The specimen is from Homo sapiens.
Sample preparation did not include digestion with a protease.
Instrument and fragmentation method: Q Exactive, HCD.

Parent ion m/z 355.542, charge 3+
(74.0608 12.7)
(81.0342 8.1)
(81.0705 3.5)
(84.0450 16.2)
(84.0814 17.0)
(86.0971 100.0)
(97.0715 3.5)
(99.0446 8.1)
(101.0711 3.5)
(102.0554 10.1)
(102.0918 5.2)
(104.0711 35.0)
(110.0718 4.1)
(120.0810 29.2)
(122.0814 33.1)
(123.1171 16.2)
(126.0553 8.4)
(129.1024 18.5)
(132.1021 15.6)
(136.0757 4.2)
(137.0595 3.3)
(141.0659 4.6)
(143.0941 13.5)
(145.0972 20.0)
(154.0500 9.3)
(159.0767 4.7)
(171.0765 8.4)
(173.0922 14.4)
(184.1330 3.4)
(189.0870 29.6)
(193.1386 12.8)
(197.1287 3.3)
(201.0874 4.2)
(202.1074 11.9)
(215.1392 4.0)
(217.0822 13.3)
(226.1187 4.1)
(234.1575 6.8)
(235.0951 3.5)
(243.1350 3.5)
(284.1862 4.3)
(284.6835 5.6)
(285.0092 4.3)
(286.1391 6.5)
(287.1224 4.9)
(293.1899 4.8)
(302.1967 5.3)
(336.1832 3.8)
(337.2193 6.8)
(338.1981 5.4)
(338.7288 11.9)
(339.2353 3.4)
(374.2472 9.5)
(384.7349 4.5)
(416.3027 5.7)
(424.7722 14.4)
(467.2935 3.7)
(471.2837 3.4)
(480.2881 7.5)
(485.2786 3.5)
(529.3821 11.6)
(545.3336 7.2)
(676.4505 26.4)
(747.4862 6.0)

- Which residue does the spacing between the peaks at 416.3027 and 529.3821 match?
  A residue mass of 113.0841, that of leucine or isoleucine (L/I), matches the observed gap of 113.0794.

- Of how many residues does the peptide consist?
  Residue count: 9.

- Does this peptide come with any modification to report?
  Modifications to report: none.

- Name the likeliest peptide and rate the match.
  SETAFIRKL 99%

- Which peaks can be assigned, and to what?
  74.0608: imm(T); 84.0450: imm(E-H2O); 84.0814: imm(K-NH3); 86.0971: imm(L/I); 102.0554: imm(E); 120.0810: imm(F); 132.1021: y1; 145.0972: int(TA-CO); 173.0922: int(TA); 189.0870: a2; 217.0822: b2; 338.7288: y5²⁺; 374.2472: y6²⁺; 416.3027: y3; 424.7722: y7²⁺; 480.2881: y8-H2O²⁺; 529.3821: y4; 676.4505: y5; 747.4862: y6

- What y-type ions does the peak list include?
  y1, y3, y4, y5, y6 and y7.

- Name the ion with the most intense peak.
  The peak at m/z 86.0971 is imm(L/I): the immonium ion of leucine or isoleucine.